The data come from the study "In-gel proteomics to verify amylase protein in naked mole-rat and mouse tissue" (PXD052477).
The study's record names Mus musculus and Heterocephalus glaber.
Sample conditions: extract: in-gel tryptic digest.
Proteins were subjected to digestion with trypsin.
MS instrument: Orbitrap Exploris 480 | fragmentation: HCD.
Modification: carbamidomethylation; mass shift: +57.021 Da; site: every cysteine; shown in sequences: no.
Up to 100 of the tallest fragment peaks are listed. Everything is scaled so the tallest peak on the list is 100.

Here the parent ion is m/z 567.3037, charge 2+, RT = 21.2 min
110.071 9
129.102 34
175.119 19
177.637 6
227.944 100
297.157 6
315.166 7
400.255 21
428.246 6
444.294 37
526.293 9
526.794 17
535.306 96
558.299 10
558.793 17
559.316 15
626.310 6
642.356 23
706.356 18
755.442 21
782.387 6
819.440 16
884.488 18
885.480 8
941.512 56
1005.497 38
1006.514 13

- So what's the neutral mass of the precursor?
  A neutral mass of 1132.593 Da follows from (m/z − 1.00728) × 2.

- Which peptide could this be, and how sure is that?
  KGEIM(+15.99)DGVIR
Match confidence: very strong, 99%

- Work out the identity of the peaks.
  175.119: y1
444.294: y4
559.316: y5
706.356: y6
819.440: y7
1005.497: y9
315.166: b3
428.246: b4
642.356: y6-CH4SO
755.442: y7-CH4SO
884.488: y8-CH4SO
297.157: b3-H2O
626.310: b6-CH4SO
400.255: a4
535.306: parent-CH4SO^2
558.299: parent-H2O^2
558.793: parent-NH3^2

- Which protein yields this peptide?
  Catechol O-methyltransferase (Comt, A0AAX6QW47, Heterocephalus glaber), residues 95 to 104 (shared; other genes: 1).

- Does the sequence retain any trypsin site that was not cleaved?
  Total missed: 1 (after K1).

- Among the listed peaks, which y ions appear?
  y1, y4, y5, y6, y7 and y9.

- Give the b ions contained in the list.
  b3 and b4.